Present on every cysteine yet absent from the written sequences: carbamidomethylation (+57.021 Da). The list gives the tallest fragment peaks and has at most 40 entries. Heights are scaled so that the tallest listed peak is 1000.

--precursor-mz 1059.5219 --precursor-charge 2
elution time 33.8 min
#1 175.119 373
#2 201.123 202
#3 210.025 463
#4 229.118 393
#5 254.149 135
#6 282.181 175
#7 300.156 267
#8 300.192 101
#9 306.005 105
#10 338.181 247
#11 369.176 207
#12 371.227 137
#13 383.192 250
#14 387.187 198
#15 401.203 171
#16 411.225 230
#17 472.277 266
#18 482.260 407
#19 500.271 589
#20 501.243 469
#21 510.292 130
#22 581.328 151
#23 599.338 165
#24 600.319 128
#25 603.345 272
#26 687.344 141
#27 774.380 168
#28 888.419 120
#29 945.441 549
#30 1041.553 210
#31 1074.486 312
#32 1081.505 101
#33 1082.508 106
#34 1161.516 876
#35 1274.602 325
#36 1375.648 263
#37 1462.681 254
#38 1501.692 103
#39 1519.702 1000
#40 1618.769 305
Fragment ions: y1 +R 175.119, y2 +Y 338.181, y3 +Y 501.243, y4 +V 600.319, y5 +S 687.344, y6 +S 774.380, y7 +N 888.419, y8 +G 945.441, y9 +E 1074.486, y10 +S 1161.516, y11 +L 1274.602, y12 +T 1375.648, y13 +S 1462.681, y14 +G 1519.702, y15 +V 1618.769, b2 +VE 229.118, b3 +A 300.156, b4 +S 387.187, b5 +L 500.271, b6 +V 599.338, b4-H2O 369.176, b5-H2O 482.260, b6-H2O 581.328, b16-NH3 1501.692, a2 201.123, a5 472.277, int. SLV-H2O 282.181, int. SLV 300.192, int. ASLV 371.227, int. EASL 401.203
Likeliest peptide: VEASLVGSTLSEGNSSVYYR (almost certain)
Error: +0.7 ppm | Share of listed intensity explained: 82% | Bond coverage: 18 of 19 | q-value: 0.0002 | Species: Toxoplasma gondii | Observed mass: 2117.029 Da

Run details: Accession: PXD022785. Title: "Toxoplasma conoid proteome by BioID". Material from Toxoplasma gondii RH was analysed. Recorded for this sample: strain: RH Δku80 TATi; material: tachyzoites; treatment: biotin; dose: 150 µM; time: 24 h; medium: ED1 medium in human foreskin fibroblasts; extract: streptavidin pulldown. The protein sample was treated with trypsin for digestion. Data were collected on Q Exactive.